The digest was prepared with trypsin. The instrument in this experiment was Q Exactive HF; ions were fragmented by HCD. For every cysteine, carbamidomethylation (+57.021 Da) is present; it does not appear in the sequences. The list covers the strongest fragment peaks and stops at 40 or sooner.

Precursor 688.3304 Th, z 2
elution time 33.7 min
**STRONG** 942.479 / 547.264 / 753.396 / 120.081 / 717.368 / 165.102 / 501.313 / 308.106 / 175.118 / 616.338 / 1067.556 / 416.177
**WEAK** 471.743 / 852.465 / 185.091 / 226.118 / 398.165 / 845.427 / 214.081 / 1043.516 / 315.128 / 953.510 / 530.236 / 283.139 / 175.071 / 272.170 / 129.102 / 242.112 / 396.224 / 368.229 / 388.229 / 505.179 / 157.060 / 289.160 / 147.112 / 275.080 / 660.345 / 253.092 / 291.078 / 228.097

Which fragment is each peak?
y1 +R = 175.118, y5 = 547.264, y6 +L = 660.345, y7 +G = 717.368, y8 +Q = 845.427, y9 +P = 942.479, y9²⁺ = 471.743, b2 +SS = 175.071, y5-NH3 = 530.236, b2-H2O = 157.060, b3-H2O = 214.081, b4-H2O = 315.128, b5-H2O = 416.177, internal PQ = 226.118, internal PGS = 242.112, internal PQG = 283.139, internal PQGL = 396.224

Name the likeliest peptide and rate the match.
SSGTTPQGLPGSMR
Confidence: 99%

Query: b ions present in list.
b2.

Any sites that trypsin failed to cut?
It has none.

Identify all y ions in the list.
y1, y5, y6, y7, y8 and y9.